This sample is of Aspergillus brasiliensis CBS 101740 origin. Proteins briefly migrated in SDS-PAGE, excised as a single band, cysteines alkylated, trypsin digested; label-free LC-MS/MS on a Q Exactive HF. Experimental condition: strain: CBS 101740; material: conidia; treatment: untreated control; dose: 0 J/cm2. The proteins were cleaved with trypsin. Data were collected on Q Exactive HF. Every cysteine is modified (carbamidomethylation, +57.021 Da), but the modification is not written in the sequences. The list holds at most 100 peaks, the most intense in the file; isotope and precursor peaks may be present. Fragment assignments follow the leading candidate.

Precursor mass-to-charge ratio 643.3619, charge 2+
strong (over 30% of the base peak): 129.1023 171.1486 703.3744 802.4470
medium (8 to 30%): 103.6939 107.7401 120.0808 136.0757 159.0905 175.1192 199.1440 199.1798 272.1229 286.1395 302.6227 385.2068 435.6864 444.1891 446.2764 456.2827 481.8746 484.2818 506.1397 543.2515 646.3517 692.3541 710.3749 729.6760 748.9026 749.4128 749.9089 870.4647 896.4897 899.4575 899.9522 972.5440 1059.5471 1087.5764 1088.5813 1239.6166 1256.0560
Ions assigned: 129.10 is y1-H2O, 159.09 is W immonium, 171.15 is a2, 199.14 is b2, 272.12 is int. VDG, 286.14 is int. DGI, 385.21 is int. VDGI, 444.19 is int. GAEW, 446.28 is y3, 456.28 is a5, 484.28 is b5, 646.35 is y5, 703.37 is y6, 802.45 is y7, 972.54 is y9, 1087.58 is y10, 1088.58 is y10 13C
Likeliest peptide: VVDGIVGAEWIK, probability 0.99
Formula: C60H96N14O17
Precursor mass error: +1.1 ppm
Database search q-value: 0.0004
Source protein: Acetyltransferase component of pyruvate dehydrogenase complex (ASPBRDRAFT_42030, A0A1L9UKU3)
Protein positions: 458-469
Organism: Aspergillus brasiliensis
Measured neutral mass: 1284.709 Da
Stretches of unproven order: G4-I5, A8-E9, W10-K12